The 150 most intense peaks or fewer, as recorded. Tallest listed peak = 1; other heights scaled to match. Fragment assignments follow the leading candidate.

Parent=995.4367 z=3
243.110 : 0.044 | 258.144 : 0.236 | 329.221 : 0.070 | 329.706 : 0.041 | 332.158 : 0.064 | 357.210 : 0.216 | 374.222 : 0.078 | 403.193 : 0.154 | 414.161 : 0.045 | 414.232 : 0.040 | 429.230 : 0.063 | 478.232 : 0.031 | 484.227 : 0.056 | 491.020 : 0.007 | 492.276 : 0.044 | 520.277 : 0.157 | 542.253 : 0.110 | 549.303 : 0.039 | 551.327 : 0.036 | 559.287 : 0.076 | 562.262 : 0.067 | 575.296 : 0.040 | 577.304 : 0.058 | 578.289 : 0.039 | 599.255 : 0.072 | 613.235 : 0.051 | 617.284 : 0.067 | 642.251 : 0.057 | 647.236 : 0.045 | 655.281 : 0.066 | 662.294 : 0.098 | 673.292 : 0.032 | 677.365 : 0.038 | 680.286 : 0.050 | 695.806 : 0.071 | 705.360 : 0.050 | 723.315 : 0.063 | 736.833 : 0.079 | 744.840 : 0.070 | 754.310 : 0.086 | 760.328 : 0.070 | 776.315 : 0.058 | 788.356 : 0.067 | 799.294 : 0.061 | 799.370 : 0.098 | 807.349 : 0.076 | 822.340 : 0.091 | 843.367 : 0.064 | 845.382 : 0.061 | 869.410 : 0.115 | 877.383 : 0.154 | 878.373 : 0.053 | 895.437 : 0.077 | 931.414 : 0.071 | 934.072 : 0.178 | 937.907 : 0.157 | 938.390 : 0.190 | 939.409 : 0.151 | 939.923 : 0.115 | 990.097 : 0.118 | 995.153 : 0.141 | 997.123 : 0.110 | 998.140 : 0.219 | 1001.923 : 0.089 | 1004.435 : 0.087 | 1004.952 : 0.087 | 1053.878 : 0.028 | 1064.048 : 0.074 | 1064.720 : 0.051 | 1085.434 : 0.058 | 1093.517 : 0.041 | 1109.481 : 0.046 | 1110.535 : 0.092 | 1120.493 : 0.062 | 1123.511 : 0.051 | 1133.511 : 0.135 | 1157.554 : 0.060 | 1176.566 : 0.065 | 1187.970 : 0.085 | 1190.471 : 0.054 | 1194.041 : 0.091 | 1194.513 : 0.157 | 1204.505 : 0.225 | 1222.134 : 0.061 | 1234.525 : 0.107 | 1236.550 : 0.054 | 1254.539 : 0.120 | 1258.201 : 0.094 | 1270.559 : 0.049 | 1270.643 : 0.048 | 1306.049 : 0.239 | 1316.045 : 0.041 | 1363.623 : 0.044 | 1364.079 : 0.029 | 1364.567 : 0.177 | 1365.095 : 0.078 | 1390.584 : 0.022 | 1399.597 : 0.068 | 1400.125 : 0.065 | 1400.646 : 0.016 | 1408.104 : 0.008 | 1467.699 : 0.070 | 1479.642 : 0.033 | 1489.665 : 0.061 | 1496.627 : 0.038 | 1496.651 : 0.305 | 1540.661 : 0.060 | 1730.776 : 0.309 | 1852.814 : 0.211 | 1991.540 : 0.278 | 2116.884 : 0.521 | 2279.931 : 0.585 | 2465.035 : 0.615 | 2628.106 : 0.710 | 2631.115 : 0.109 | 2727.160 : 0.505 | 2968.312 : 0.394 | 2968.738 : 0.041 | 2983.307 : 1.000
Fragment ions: no assignments
Sequence: no peptide assigned

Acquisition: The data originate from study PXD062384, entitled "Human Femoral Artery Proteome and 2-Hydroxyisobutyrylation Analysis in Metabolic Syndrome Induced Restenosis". Material from Homo sapiens was analysed. Digestion was done with trypsin. Spectra were acquired on timsTOF Pro. Peaks come from MaxQuant's processed lists, in which most multiply charged fragments are given as 1+.